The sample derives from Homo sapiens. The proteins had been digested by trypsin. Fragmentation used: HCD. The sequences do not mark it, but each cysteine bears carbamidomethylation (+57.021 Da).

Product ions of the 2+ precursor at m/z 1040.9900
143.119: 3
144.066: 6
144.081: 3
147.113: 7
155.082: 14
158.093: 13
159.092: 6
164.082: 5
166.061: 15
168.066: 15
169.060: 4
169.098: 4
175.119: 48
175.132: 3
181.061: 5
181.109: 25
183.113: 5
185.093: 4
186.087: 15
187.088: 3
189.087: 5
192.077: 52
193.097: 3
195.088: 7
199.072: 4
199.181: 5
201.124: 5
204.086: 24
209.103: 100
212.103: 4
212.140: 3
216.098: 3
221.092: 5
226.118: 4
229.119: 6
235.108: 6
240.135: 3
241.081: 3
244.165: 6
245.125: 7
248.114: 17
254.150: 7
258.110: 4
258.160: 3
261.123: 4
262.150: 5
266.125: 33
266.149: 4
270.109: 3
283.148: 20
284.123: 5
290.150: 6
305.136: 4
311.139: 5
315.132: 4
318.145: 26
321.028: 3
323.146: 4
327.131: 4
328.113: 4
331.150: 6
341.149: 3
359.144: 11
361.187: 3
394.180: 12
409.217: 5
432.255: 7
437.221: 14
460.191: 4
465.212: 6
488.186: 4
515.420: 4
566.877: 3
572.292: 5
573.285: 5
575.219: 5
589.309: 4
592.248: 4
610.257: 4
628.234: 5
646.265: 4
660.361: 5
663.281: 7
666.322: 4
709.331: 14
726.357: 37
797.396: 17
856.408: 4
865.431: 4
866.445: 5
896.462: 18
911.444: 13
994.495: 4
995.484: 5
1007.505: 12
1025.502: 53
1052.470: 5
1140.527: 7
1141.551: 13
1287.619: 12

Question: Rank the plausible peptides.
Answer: AHGQESAIFN[+0.9840]EVAPGYFSR, probability 99%

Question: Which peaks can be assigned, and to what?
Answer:
155.08: internal PG
158.09: y1-NH3
169.10: internal AP
175.12: y1
181.11: a2
186.09: internal GQ
187.09: internal GQ isotope
193.10: internal GY-CO
195.09: internal HG
201.12: internal EV-CO
209.10: b2
221.09: internal GY
226.12: internal APG
229.12: internal EV
235.11: internal FS
245.13: y2-NH3
248.11: b3-H2O
258.11: internal QE
262.15: y2
266.13: b3
311.14: internal YF
315.13: internal GQE
318.15: internal PGY
323.15: internal HGQ
394.18: b4
409.22: y3
465.21: internal PGYF
592.25: b6-H2O
610.26: b6
663.28: b7-H2O
709.33: y6-NH3
726.36: y6
797.40: y7
896.46: y8
1007.51: y9-H2O
1025.50: y9
1140.53: y10
1287.62: y11

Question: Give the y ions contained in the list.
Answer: y1, y2, y3, y6, y7, y8, y9, y10 and y11.